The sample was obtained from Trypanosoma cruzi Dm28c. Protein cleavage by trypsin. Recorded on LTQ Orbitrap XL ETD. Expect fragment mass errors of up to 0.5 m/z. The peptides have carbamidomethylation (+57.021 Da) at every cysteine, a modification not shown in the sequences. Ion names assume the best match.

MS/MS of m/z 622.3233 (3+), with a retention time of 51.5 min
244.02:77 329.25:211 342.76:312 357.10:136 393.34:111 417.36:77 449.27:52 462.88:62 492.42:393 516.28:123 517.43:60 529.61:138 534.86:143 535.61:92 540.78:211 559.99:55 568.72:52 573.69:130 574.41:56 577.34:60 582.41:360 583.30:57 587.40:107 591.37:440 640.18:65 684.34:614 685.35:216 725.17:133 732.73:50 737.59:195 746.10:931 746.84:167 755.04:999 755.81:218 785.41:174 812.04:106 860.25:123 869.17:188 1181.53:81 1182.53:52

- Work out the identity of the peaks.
  417.36 (y3 +IER), 516.28 (y4 +V), 587.40 (y5 +A), 684.34 (y6 +P), 342.76 (y6^2), 785.41 (y7 +T), 393.34 (y7^2), 755.04 (y13^2), 869.17 (y15^2 +DI), 244.02 (b3 +GAD), 357.10 (b4 +I), 540.78 (b10^2), 1181.53 (b11 +T), 591.37 (b11^2), 725.17 (b14^2 +PAV), 746.10 (y13-H2O^2), 582.41 (b11-H2O^2), 685.35 (y6 13C), 1182.53 (b11 13C)

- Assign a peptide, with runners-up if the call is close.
  1. GADIPDHVFQTPAVIER [0.99]

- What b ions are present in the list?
  b3, b4, b10, b11 and b14.

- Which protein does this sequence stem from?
  Putative cytochrome c oxidase subunit V (C3747_126g102, A0A2V2WHI3), residues 168 to 184.

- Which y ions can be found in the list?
  y3, y4, y5, y6, y7, y13 and y15.